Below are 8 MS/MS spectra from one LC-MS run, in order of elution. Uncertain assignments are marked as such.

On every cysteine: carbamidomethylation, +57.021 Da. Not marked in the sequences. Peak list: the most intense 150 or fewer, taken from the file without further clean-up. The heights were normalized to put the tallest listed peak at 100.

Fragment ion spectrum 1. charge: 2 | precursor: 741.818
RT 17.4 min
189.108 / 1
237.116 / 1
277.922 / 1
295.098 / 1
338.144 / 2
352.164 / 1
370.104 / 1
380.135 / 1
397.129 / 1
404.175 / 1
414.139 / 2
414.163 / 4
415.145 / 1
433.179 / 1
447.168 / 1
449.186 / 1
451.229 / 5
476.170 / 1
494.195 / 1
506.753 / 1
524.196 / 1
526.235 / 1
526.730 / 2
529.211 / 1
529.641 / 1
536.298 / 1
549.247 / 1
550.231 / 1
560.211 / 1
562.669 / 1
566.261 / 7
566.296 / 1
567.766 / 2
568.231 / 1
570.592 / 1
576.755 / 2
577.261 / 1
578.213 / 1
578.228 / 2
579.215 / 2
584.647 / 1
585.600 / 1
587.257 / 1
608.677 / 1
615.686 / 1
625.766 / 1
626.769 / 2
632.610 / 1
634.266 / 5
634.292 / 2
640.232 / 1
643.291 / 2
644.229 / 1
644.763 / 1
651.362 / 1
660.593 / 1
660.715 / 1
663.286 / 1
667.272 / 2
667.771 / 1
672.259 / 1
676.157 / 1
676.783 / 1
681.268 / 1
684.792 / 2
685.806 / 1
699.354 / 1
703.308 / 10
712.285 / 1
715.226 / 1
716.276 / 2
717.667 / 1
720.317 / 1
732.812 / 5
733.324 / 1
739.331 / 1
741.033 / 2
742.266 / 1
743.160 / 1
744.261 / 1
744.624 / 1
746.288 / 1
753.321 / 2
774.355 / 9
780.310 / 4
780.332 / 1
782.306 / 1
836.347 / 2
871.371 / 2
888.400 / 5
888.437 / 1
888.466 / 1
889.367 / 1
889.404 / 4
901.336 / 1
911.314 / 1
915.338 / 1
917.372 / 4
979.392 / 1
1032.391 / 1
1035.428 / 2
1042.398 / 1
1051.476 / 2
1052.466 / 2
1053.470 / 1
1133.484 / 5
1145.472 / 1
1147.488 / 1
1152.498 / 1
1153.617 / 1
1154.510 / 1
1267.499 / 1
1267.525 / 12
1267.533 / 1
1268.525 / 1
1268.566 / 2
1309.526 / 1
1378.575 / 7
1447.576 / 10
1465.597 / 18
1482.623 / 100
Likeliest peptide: unknown

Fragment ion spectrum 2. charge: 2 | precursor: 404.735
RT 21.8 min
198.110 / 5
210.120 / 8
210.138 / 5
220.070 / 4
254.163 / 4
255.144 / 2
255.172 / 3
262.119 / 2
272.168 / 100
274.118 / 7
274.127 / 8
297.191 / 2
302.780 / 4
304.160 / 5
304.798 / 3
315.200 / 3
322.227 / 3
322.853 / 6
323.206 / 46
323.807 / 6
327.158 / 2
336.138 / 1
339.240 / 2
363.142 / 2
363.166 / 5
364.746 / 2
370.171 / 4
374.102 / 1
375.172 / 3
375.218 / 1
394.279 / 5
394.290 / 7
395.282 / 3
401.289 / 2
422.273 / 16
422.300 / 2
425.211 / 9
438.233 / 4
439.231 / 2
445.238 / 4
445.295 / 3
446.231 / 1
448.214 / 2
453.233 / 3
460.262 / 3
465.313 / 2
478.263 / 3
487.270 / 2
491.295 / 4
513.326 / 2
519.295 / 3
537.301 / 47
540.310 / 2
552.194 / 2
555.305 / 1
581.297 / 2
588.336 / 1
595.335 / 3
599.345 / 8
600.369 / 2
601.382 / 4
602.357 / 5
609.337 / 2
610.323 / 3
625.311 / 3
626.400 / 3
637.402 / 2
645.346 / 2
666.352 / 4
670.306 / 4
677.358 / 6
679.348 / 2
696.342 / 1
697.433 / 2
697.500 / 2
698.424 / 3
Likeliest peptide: no confident match

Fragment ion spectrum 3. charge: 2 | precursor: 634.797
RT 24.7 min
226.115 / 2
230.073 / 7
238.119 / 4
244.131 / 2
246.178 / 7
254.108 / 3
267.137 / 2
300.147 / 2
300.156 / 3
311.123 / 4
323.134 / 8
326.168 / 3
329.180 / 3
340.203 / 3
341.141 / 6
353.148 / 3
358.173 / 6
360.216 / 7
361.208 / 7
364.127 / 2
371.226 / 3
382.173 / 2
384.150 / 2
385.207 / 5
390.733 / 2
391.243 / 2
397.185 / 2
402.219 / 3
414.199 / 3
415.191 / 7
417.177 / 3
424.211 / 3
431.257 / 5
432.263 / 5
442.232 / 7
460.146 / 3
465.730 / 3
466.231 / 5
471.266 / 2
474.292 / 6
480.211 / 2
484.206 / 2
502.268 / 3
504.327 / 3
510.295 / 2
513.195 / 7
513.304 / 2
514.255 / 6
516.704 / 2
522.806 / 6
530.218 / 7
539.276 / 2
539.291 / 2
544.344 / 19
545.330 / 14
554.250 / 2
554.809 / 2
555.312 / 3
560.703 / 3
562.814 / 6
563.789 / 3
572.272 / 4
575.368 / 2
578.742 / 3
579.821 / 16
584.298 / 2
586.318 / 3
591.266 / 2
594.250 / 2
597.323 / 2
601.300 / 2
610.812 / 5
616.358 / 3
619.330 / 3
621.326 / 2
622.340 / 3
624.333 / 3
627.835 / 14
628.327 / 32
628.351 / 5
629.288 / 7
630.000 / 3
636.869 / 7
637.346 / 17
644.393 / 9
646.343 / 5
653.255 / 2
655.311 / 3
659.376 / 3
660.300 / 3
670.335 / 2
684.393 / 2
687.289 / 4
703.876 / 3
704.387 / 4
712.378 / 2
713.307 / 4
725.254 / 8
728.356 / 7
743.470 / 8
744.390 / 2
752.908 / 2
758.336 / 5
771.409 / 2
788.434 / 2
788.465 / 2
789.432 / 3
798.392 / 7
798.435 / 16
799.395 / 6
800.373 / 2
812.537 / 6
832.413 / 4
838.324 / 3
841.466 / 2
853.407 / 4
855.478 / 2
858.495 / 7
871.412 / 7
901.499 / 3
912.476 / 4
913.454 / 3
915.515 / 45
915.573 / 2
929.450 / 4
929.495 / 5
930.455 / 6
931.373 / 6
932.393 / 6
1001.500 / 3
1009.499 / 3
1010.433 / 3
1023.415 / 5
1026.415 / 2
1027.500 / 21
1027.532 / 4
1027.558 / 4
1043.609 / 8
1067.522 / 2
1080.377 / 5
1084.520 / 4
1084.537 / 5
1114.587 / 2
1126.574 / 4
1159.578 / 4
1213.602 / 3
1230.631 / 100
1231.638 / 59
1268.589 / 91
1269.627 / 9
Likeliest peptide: unknown

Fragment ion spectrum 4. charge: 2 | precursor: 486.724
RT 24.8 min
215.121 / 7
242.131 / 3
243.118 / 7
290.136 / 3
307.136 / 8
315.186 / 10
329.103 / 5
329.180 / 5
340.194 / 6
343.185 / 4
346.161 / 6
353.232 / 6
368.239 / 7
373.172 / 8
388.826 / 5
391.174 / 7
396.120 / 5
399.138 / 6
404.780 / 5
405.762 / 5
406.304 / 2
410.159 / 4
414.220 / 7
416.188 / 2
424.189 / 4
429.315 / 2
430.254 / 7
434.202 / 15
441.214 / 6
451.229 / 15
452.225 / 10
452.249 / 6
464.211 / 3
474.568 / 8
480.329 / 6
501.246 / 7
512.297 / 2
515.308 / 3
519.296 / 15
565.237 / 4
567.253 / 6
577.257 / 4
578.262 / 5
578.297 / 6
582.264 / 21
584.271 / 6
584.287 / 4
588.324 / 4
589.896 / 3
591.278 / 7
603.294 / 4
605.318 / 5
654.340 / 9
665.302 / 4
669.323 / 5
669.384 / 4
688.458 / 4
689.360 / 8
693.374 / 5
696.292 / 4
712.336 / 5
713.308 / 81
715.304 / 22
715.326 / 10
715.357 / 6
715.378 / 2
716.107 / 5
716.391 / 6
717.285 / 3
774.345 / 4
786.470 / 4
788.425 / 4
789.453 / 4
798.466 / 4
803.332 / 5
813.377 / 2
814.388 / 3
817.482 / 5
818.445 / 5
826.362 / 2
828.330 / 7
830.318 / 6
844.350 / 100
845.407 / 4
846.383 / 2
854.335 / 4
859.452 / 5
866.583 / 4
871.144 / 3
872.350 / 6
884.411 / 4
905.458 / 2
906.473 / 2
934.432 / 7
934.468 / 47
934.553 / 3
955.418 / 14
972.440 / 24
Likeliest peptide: KMMMFER - favoured
Ion assignments:
242.131  b2-H2O
243.118  b2-NH3
373.172  b3-H2O
410.159  MMF internal
434.202  y3-NH3
451.229  y3
565.237  y4-NH3
582.264  y4
696.292  y5-NH3
713.308  y5
844.350  y6
972.440  p

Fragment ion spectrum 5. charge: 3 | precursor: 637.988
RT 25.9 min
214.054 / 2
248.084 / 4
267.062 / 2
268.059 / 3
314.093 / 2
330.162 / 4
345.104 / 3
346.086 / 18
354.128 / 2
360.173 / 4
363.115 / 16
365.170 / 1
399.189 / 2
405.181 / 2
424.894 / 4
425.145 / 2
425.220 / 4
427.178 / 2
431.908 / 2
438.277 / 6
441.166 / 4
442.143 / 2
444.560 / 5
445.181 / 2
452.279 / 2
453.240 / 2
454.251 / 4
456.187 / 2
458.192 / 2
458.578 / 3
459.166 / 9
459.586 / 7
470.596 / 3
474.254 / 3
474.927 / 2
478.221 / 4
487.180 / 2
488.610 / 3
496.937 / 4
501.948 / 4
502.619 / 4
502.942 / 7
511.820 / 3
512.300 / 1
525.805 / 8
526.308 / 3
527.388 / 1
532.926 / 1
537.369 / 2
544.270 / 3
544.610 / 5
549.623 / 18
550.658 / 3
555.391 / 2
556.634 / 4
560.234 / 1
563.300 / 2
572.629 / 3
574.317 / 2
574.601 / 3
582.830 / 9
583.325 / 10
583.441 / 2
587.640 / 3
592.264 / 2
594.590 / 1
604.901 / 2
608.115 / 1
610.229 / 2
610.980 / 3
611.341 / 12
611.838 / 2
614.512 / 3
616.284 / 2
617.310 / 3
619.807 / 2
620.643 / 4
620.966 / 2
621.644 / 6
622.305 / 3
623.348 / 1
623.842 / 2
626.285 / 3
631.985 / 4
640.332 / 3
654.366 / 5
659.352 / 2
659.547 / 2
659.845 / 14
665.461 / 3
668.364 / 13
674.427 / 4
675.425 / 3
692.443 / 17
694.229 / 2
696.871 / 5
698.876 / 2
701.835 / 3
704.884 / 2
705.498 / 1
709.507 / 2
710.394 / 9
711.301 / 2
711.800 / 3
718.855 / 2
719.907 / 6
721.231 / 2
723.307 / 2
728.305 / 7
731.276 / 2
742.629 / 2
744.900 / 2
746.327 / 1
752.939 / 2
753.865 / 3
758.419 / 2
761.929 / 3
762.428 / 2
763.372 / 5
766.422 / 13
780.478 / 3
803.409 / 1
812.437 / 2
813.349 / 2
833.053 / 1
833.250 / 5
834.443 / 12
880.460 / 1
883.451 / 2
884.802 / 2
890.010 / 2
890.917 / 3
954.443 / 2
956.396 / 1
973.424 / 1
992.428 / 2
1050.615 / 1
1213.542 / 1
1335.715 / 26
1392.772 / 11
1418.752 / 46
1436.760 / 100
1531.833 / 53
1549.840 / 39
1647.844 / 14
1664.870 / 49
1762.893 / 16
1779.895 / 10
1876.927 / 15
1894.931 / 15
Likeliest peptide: no confident match

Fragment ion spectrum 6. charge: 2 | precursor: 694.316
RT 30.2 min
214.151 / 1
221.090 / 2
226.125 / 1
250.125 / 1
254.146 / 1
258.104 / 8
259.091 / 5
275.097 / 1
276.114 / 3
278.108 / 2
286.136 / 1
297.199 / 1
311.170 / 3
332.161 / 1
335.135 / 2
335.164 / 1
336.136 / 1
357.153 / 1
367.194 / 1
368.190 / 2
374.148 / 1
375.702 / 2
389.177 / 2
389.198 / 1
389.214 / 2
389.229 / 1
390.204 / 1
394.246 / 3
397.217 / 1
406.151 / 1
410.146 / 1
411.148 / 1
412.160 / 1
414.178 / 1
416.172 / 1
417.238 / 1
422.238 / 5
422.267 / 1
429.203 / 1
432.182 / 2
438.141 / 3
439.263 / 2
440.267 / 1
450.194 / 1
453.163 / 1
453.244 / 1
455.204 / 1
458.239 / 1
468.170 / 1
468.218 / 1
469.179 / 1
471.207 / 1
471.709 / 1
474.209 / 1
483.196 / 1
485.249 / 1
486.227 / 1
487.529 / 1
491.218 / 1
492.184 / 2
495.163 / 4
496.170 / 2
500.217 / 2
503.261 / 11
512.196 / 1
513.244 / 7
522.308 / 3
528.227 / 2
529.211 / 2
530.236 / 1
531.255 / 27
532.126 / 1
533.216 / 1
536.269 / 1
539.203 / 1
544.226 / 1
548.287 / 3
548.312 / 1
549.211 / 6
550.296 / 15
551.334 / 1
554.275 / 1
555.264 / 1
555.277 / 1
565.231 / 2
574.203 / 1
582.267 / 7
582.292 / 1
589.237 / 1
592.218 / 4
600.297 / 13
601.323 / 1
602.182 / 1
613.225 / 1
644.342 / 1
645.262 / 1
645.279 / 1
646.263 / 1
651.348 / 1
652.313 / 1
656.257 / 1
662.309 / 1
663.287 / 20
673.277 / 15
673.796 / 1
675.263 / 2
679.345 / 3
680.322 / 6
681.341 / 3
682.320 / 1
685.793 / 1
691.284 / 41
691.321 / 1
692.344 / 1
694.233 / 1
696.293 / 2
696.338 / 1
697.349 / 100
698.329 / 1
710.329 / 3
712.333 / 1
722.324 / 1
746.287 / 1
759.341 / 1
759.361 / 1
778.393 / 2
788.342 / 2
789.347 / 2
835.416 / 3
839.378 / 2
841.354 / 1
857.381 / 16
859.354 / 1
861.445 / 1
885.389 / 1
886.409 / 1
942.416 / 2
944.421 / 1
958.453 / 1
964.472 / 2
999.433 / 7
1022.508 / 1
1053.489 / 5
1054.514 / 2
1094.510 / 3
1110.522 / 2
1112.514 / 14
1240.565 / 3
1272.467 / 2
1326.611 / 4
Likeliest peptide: no peptide assigned

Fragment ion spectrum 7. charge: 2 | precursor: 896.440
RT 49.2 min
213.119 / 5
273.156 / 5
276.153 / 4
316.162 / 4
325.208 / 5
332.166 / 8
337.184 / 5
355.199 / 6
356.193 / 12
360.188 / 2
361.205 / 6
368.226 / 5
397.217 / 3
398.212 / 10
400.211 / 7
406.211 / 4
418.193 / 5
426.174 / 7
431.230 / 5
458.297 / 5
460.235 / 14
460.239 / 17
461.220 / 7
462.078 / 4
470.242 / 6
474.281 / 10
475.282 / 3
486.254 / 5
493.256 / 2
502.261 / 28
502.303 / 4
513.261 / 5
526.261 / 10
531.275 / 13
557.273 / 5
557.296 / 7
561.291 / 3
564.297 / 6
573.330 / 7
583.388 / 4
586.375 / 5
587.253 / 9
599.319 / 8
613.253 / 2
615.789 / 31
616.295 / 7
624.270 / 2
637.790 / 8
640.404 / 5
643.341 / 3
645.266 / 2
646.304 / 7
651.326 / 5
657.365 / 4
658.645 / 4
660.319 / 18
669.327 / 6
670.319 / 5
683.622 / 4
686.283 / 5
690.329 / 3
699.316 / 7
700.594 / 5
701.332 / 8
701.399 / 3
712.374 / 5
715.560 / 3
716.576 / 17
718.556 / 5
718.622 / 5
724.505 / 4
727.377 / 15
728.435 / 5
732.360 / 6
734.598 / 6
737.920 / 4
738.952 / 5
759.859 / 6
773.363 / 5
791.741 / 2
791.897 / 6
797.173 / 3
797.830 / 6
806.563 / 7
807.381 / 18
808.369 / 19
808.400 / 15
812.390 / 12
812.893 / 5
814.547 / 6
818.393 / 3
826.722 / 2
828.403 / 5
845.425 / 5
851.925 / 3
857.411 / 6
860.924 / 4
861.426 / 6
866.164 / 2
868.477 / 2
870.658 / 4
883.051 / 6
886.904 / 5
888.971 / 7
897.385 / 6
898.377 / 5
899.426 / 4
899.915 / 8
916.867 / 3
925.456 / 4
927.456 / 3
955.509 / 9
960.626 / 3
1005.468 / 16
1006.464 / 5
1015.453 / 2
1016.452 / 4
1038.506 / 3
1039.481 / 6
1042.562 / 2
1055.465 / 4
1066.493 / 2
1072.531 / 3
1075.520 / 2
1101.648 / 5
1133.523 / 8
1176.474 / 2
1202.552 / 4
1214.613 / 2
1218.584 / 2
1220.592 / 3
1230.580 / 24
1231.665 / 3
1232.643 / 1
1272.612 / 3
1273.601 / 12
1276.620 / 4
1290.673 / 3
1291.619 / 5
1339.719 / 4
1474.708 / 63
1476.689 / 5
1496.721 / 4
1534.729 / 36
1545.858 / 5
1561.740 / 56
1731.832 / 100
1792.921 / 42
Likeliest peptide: unidentified

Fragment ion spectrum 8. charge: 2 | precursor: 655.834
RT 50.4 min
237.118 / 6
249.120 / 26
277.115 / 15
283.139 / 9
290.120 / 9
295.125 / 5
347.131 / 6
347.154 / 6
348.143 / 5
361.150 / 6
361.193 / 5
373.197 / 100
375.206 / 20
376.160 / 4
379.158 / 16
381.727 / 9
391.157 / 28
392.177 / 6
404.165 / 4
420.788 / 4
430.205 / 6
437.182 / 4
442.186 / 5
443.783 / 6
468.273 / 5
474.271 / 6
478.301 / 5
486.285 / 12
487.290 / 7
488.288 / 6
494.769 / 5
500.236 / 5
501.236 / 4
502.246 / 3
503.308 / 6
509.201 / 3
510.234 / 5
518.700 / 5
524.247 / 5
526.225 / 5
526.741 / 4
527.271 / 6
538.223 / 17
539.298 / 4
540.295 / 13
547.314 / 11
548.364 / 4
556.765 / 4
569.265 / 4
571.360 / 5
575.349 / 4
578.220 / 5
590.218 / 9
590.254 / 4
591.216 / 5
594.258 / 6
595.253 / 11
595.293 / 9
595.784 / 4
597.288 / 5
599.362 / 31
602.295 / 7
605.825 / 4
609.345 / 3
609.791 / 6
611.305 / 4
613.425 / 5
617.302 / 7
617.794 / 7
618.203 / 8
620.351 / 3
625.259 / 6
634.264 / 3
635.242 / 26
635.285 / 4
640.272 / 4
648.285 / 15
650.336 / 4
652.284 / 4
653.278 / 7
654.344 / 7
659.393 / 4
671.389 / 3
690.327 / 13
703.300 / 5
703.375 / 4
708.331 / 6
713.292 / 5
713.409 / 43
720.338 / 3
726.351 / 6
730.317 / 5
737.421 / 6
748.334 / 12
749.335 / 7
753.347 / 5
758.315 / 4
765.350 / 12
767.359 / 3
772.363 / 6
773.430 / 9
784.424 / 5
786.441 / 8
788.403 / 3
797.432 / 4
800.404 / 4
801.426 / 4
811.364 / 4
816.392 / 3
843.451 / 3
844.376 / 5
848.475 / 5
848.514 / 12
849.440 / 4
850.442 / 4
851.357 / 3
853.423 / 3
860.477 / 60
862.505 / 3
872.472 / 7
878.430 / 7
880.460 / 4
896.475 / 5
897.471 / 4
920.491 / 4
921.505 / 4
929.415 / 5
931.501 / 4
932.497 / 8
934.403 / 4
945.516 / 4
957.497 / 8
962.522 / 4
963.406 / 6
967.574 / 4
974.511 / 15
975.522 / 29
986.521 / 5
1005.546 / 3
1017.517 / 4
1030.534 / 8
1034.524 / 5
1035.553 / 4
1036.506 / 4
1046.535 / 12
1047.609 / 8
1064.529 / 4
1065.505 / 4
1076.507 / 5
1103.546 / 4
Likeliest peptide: no confident match

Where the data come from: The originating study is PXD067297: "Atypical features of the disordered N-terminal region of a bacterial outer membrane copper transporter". The biological material was derived from Caulobacter vibrioides NA1000. The sample: strain: NA1000; medium: PYE. Digested with trypsin. Acquired on timsTOF Pro.